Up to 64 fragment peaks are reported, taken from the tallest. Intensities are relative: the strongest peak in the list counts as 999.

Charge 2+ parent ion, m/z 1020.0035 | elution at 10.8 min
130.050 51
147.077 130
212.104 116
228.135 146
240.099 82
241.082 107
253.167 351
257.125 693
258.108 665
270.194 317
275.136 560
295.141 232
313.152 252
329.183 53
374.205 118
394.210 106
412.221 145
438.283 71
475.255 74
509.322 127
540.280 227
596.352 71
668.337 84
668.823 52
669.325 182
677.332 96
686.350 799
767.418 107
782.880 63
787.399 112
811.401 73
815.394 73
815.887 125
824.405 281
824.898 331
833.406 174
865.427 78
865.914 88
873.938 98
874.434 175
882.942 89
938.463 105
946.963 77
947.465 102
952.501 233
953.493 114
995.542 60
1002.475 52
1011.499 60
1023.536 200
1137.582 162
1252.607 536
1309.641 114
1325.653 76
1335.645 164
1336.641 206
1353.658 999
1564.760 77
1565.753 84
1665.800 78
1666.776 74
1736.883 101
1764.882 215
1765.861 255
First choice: IRPAASGNGQANDTPNTVQQ (99%)
PTMs: none | Chemical formula: C82H135N29O32 | Theoretical neutral mass: 2037.9828 Da | Mass error: +4.7 ppm | Share of listed intensity explained: 89% | Bond coverage: 14 of 19 | Protein: Lipoprotein (DVU_1990, Q72AK2) | Species: Nitratidesulfovibrio vulgaris | Order taken from the database: I1-R2, P3-A4, G7-N8, G9-Q10, P15-N16
Assignments: 130.05 -> y1-NH3 | 147.08 -> y1 | 212.10 -> int PN | 228.14 -> int VQ | 253.17 -> b2-NH3 | 257.13 -> y2-H2O | 258.11 -> y2-NH3 | 270.19 -> b2 | 275.14 -> y2 | 295.14 -> int TPN-H2O | 313.15 -> int TPN | 329.18 -> int TVQ | 374.21 -> y3 | 412.22 -> int PNTV | 438.28 -> b4 | 475.26 -> y4 | 509.32 -> b5 | 540.28 -> int PNTVQ | 596.35 -> b6 | 668.34 -> y6-H2O | 668.82 -> b14-NH3(2+) | 669.33 -> y6-NH3 | 677.33 -> b14(2+) | 686.35 -> y6 | 767.42 -> b8 | 782.88 -> b16(2+) | 787.40 -> y7 | 824.41 -> b17-H2O(2+) | 824.90 -> b17-NH3(2+) | 833.41 -> b17(2+) | 873.94 -> b18-H2O(2+) | 874.43 -> b18-H2O(2+) iso1 | 882.94 -> b18(2+) | 938.46 -> b19-NH3(2+) | 946.96 -> b19(2+) | 947.47 -> b19(2+) iso1 | 952.50 -> b10 | 995.54 -> a11 | 1011.50 -> precursor-NH3(2+) | 1023.54 -> b11 | 1137.58 -> b12 | 1252.61 -> b13 | 1325.65 -> a14 | 1335.65 -> b14-H2O | 1336.64 -> b14-NH3 | 1353.66 -> b14 | 1564.76 -> b16 | 1565.75 -> b16 iso1 | 1665.80 -> b17 | 1736.88 -> a18 | 1764.88 -> b18

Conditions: Species in the dataset: Nitratidesulfovibrio vulgaris str. Hildenborough and Methanococcus maripaludis S2. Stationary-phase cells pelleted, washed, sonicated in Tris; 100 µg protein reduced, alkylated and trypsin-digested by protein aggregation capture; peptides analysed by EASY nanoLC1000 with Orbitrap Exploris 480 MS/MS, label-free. Sample conditions: material: whole cells; medium: CCMA medium, anaerobic, 37 °C; time: stationary phase. Digestion protease: trypsin. Which instrument and fragmentation? Orbitrap Exploris 480 and HCD.